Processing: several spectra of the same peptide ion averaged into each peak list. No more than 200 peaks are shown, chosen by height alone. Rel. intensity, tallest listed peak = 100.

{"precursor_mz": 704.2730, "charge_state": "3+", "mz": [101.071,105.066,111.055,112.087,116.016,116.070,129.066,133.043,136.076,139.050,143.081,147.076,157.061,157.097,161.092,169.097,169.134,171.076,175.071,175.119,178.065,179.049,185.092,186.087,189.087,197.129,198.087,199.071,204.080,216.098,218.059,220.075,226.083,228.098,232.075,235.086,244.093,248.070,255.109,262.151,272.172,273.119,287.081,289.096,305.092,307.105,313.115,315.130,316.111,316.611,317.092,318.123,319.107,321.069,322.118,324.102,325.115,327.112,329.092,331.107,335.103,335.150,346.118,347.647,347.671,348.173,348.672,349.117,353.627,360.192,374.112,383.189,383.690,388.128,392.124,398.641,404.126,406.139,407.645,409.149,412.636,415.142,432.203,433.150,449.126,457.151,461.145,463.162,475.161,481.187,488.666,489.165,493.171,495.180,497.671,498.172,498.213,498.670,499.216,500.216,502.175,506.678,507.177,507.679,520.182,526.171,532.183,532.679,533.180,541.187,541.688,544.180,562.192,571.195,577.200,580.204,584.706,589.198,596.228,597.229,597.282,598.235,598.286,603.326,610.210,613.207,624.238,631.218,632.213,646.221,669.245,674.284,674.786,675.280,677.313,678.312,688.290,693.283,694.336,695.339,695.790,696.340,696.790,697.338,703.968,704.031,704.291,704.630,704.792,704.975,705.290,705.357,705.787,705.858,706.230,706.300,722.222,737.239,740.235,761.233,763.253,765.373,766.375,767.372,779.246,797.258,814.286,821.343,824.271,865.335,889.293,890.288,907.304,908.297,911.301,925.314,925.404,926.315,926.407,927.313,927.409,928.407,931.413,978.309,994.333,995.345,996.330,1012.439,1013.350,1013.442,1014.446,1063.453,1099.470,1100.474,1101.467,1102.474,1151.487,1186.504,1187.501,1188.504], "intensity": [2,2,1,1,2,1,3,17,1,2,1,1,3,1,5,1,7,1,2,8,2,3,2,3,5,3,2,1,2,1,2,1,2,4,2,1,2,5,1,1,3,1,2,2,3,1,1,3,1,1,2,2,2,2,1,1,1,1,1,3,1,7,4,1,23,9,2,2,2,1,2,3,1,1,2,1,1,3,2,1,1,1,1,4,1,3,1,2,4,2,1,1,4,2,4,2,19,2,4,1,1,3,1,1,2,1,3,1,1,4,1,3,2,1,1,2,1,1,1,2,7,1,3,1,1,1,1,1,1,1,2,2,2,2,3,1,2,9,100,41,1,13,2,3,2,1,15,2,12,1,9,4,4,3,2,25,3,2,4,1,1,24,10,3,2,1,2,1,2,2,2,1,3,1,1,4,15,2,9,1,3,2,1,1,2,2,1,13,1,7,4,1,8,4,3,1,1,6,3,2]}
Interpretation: TSC(+57.02)GSSC(+57.02)GQSSSC(+57.02)APVYC(+57.02)R, probability 99%
Mods: carbamidomethylation on C3, carbamidomethylation on C7, carbamidomethylation on C13 and carbamidomethylation on C18 | Cleavages seen: 17 of 18 | Stretches of unproven order: T1-S2
Fragment matches:
m/z 101.071: imm(Q)
m/z 112.087: imm(R-NH3)
m/z 133.043: imm(C(cam))
m/z 136.076: imm(Y)
m/z 147.076: int. SS-CO
m/z 157.061: int. SS-H2O
m/z 161.092: a2
m/z 169.097: int. AP
m/z 169.134: int. PV-CO
m/z 171.076: b2-H2O
m/z 175.071: int. SS
m/z 175.119: y1
m/z 186.087: int. GQ
m/z 189.087: b2
m/z 197.129: int. PV
m/z 198.087: int. QS-H2O
m/z 204.080: int. C(+57.02)A-CO
m/z 216.098: int. QS
m/z 218.059: int. C(+57.02)G
m/z 220.075: int. SC(+57.02)-CO
m/z 232.075: int. C(+57.02)A
m/z 248.070: int. SC(+57.02)
m/z 255.109: int. GQS-H2O
m/z 273.119: int. GQS
m/z 287.081: int. SC(+57.02)G-H2O
m/z 305.092: int. SC(+57.02)G
m/z 317.092: int. SSC(+57.02)-H2O
m/z 318.123: y2-NH3
m/z 319.107: int. SC(+57.02)A
m/z 324.102: int. YC(+57.02)
m/z 331.107: b3-H2O
m/z 335.103: int. SSC(+57.02)
m/z 335.150: y2
m/z 346.118: int. C(+57.02)GQ
m/z 347.671: y5++
m/z 348.173: y5++ M+1
m/z 348.672: y5++ M+2
m/z 349.117: b3
m/z 360.192: int. PVY
m/z 383.189: y6++
m/z 383.690: y6++ M+1
m/z 388.128: b4-H2O
m/z 392.124: int. SC(+57.02)GS
m/z 406.139: b4
m/z 433.150: int. SC(+57.02)GQ
m/z 475.161: b5-H2O
m/z 481.187: y3-NH3
m/z 493.171: b5
m/z 498.213: y3
m/z 499.216: y3 M+1
m/z 500.216: y3 M+2
m/z 562.192: b6-H2O
m/z 580.204: b6
m/z 597.282: y4
m/z 598.286: y4 M+1
m/z 677.313: y5-NH3
m/z 678.312: y5-NH3 M+1
m/z 694.336: y5
m/z 695.339: y5 M+1
m/z 696.340: y5 M+2
m/z 697.338: y5 M+3
m/z 722.222: b7-H2O
m/z 740.235: b7
m/z 765.373: y6
m/z 766.375: y6 M+1
m/z 767.372: y6 M+2
m/z 779.246: b8-H2O
m/z 797.258: b8
m/z 907.304: b9-H2O
m/z 908.297: b9-H2O M+1
m/z 925.314: b9
m/z 925.404: y7
m/z 926.315: b9 M+1
m/z 926.407: y7 M+1
m/z 927.313: b9 M+2
m/z 927.409: y7 M+2
m/z 928.407: y7 M+3
m/z 994.333: b10-H2O
m/z 995.345: b10-H2O M+1
m/z 1012.439: y8
m/z 1013.442: y8 M+1
m/z 1014.446: y8 M+2
m/z 1099.470: y9
m/z 1100.474: y9 M+1
m/z 1101.467: y9 M+2
m/z 1102.474: y9 M+3
m/z 1186.504: y10
m/z 1187.501: y10 M+1
m/z 1188.504: y10 M+2

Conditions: The origin of the sample is Homo sapiens. These are HCD spectra.